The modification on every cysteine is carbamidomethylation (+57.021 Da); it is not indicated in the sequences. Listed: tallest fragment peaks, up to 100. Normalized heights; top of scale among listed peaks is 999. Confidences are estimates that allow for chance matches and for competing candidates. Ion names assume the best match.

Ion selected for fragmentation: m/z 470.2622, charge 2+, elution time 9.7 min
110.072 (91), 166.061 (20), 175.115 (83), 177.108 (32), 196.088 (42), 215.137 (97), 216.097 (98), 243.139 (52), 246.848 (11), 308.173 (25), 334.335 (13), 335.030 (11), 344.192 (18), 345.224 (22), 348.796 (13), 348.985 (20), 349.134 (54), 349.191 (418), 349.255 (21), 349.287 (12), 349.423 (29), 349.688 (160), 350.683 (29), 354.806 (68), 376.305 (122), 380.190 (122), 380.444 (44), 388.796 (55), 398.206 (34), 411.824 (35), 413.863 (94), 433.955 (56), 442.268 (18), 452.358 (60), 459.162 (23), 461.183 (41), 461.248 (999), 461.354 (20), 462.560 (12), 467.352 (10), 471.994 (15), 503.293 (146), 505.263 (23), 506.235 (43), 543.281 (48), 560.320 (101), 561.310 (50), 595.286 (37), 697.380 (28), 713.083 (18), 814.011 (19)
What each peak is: imm(H) at 110.07, a2 at 215.14, internal GSA at 216.10, internal LHG at 308.17, y3 at 345.22, y7 2+ at 349.19, b3 at 380.19, precursor-H2O 2+ at 461.25, y5 at 503.29, b5-H2O at 506.24, y6-NH3 at 543.28, y6 at 560.32, b6 at 595.29, y7 at 697.38
Peptide candidates:
  ELHGSAAVR (80%)

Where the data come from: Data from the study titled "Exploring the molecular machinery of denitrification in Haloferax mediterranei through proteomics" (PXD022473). Source species: Haloferax mediterranei ATCC 33500. Conditions of this sample: strain: R-4 (ATCC 33500); material: membrane fraction (detergent micelles); genotype: wild type; treatment: anaerobic with 50 mM nitrate (denitrifying); time: 6 days anaerobic incubation; medium: 20% salt water with 0.5% yeast extract; extract: Triton X-100 solubilised membrane proteins; method: reversed-phase peptide LC, positive ESI QTOF, Auto MS/MS. The peptides come from proteins digested with trypsin. Fragmented by CID.